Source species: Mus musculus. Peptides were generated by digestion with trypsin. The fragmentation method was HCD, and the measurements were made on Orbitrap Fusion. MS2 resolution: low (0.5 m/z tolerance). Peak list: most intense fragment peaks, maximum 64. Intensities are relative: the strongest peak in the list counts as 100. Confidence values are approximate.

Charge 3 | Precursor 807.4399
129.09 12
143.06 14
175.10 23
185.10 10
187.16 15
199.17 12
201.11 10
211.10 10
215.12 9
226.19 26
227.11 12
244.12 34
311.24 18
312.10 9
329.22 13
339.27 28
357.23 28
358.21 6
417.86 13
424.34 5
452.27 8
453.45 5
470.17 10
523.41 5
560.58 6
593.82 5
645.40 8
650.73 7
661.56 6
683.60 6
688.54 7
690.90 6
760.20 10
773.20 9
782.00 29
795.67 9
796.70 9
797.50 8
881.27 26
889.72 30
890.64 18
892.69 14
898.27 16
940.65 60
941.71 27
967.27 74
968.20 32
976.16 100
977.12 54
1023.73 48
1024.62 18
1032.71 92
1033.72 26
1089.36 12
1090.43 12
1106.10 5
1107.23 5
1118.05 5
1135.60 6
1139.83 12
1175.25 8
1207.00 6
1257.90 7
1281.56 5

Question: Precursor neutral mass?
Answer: A neutral mass of 2419.298 Da follows from (m/z − 1.00728) × 3.

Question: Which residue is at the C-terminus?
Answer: R = arginine.

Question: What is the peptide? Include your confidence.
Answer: AATIIATSEGSLWGLDRVTFRR
Match confidence: secure

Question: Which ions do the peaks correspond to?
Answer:
143.06,b2
175.10,y1
226.19,b3-H2O
244.12,b3
329.22,a4
339.27,b4-H2O
357.23,b4
358.21,b4 iso1
417.86,y6++
452.27,b5-H2O
470.17,b5
523.41,b6-H2O
560.58,y9++
593.82,y15+++
760.20,y20+++
782.00,y13++
889.72,y15++
940.65,y16++
967.27,y17-H2O++
976.16,y17++
1023.73,y18-H2O++
1032.71,y18++
1089.36,y19++
1139.83,y20++
1175.25,y21++

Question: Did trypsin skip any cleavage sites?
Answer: Missed sites: 2, after R17 and R21.

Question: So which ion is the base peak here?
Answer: The ion at m/z 976.16 is y17++, corresponding to the last 17 residues (ATSEGSLWGLDRVTFRR), charge 2+.

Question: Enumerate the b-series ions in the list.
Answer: b2, b3, b4 and b5.

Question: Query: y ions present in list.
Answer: y1, y6, y9, y13, y15, y16, y17, y18, y19, y20 and y21.